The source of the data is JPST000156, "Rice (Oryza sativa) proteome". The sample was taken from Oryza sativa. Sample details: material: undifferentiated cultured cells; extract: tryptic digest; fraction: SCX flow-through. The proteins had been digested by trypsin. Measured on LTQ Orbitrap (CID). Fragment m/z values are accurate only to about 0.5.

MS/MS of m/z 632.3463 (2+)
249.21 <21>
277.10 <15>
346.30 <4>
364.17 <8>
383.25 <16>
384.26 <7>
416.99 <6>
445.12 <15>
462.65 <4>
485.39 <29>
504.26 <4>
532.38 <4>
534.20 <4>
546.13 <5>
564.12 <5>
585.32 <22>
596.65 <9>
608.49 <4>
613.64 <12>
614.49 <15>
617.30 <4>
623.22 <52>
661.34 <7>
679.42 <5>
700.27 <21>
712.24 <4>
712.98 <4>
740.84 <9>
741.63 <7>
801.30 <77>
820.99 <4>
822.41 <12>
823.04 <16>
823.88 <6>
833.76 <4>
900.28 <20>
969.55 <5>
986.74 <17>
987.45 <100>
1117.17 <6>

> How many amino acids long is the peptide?
Length: 11 residues.

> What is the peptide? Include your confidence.
YLSVTDPDLIK [very high]

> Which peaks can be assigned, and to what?
y9 (987.45) | y7 (801.30) | precursor-H2O++ (623.22) | y9-H2O++ (485.39) | y5 (585.32) | a2 (249.21) | y6 (700.27) | y8 (900.28) | b4-H2O (445.12) | b2 (277.10) | b3 (364.17) | b6-H2O (661.34) | y9-H2O (969.55) | b5 (564.12) | b5-H2O (546.13) | b6 (679.42)

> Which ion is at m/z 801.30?
Peak m/z 801.30 -> y7: the last 7 residues (TDPDLIK), charge 1+.

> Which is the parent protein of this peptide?
SAM domain-containing protein (OsJ_36277, B9GDE8), residues 279 to 289; it is shared, with other genes numbering 1.

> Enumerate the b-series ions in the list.
b2, b3, b5 and b6.

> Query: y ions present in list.
y5, y6, y7, y8 and y9.